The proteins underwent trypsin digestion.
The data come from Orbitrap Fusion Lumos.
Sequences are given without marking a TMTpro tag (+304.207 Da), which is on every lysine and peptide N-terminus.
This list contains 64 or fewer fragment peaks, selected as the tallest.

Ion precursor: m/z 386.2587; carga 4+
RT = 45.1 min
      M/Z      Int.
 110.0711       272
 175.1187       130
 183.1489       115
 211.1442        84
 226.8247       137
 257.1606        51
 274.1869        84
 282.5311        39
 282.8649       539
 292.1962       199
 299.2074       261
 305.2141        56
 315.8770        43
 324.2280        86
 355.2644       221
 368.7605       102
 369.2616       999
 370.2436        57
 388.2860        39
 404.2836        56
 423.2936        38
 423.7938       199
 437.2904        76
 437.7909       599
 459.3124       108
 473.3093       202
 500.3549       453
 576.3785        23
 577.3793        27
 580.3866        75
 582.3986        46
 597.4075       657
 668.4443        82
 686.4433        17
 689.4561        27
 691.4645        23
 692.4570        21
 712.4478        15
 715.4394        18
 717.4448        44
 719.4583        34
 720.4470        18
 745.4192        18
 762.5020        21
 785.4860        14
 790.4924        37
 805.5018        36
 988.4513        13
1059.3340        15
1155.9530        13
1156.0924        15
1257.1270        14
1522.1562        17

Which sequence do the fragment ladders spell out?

The precursor ion (m/z 386.2587, charge 4+) has a neutral mass of 1541.006 Da.

y ions, from the C-terminus, starting at water plus a proton (19.018):
y1 175.1187: +156.1009 = R
y2 274.1869: +99.0682 = V
y4 500.3549: +226.1680 = tentatively L/I + L/I
y5 597.4075: +97.0526 = P
y6 668.4443: +71.0368 = A
y7 805.5018: +137.0575 = H
From the last y ion to the intact peptide (MH+): 736.51 = K(+304.21) with the terminal +304.21

Partial sequence: KHAP<226.1680>VR.

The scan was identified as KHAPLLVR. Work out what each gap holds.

226.1680: LL, 226.168 by calculation
Calculated mass 1541.006 Da; observed 1541.006 Da.

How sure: very high
Peak assignments:
b1²⁺	369.2616
y5	597.4075
b2²⁺	437.7909
y4	500.3549
imm(H)	110.0711
y5²⁺	299.2074
b3²⁺	473.3093
b2³⁺	292.1962
y1	175.1187
PL-CO internal	183.1489
PLL internal	324.2280
y2	274.1869
PL internal	211.1442
y6	668.4443
y5-NH3	580.3866
y3-NH3	370.2436
tag ion	305.2141
y2-NH3	257.1606
b3³⁺	315.8770
PLLV internal	423.2936
y7	805.5018